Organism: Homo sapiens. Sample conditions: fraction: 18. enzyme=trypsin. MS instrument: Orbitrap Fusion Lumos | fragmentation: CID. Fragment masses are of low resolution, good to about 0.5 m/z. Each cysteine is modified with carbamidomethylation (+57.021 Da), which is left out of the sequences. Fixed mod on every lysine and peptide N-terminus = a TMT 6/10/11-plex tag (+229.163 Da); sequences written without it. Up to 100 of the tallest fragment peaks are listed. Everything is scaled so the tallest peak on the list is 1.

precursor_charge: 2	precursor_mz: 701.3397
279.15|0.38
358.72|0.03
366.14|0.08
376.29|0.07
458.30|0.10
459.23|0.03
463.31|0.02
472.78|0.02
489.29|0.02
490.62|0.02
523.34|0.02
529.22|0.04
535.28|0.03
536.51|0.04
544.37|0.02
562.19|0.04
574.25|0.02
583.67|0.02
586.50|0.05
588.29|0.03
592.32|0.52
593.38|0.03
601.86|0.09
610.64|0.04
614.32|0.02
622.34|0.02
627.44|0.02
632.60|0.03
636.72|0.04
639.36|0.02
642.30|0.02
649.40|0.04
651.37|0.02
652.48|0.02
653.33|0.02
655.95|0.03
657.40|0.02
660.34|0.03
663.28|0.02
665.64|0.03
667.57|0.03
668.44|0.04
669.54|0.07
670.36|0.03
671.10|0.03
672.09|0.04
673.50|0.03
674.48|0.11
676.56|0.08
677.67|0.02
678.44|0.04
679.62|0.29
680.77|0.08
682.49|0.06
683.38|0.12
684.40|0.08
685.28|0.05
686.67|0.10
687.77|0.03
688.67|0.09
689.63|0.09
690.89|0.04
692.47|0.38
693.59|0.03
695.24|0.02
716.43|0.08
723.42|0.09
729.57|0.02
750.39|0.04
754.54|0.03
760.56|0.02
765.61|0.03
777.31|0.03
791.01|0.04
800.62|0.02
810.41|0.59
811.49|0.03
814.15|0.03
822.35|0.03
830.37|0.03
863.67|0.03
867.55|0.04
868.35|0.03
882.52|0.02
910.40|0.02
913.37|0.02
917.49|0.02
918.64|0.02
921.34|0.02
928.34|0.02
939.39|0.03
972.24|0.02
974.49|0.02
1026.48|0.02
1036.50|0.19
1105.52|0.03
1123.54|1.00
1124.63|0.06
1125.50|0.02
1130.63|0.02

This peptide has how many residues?
It contains 11 residues.

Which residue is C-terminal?
Y = tyrosine.

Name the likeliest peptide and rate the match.
TGFSTSPESPY, probability 98%

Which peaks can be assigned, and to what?
279.15 -> y2+, 366.14 -> y3+, 535.28 -> b3+, 574.25 -> y5-H2O+, 592.32 -> y5+, 593.38 -> y5+ 13C, 622.34 -> b4+, 692.47 -> precursor-H2O++, 723.42 -> b5+, 810.41 -> b6+, 811.49 -> b6+ 13C, 1036.50 -> b8+, 1105.52 -> b9-H2O+, 1123.54 -> b9+, 1124.63 -> b9+ 13C

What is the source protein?
Protein arginine N-methyltransferase 1 (PRMT1, Q99873), residues 299 to 309.

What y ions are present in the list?
y2, y3 and y5.

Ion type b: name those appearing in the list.
b3, b4, b5, b6, b8 and b9.

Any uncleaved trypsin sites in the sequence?
No missed sites.